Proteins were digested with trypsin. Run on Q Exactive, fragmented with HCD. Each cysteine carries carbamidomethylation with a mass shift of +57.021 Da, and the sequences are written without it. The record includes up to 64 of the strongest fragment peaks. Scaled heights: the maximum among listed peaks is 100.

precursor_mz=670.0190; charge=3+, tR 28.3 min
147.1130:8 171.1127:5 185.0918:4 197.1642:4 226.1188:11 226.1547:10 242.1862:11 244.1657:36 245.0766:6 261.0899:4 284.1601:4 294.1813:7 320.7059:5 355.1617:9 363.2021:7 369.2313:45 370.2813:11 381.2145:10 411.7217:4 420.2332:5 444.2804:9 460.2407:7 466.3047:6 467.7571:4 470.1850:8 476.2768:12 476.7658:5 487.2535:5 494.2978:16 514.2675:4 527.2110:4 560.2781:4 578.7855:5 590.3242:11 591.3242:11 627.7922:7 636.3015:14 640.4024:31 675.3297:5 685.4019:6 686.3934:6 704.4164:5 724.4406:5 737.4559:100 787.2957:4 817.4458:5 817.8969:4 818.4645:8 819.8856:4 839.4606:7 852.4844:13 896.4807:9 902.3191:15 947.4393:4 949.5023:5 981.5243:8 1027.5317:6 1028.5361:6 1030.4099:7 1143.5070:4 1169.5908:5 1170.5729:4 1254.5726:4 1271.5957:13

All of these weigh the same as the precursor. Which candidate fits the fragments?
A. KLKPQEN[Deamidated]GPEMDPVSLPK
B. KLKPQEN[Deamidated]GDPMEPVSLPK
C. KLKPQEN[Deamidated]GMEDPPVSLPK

Answer C: KLKPQEN[Deamidated]GMEDPPVSLPK.

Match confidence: 98%
Labelled peaks: 147.1130 = y1 | 226.1188 = int(PQ) | 226.1547 = y2-H2O | 242.1862 = b2 | 244.1657 = y2 | 245.0766 = int(EN[Deamidated]) | 261.0899 = int(ME) | 284.1601 = int(PVS) | 294.1813 = int(PPV) | 320.7059 = y6²⁺ | 355.1617 = int(PQE) | 369.2313 = y7²⁺ | 370.2813 = b3 | 381.2145 = int(PPVS) | 411.7217 = b7-NH3²⁺ | 420.2332 = b7²⁺ | 444.2804 = y4 | 470.1850 = int(PQEN[Deamidated]) | 494.2978 = int(PPVSL) | 514.2675 = b9²⁺ | 527.2110 = int(PQEN[Deamidated]G) | 578.7855 = b10²⁺ | 627.7922 = b11-NH3²⁺ | 636.3015 = b11²⁺ | 640.4024 = y6 | 724.4406 = b6 | 737.4559 = y7 | 817.8969 = b15-NH3²⁺ | 819.8856 = y15²⁺ | 839.4606 = b7 | 852.4844 = y8 | 896.4807 = b8 | 981.5243 = y9 | 1027.5317 = b9 | 1028.5361 = b9 iso1 | 1169.5908 = y11 | 1254.5726 = b11-NH3 | 1271.5957 = b11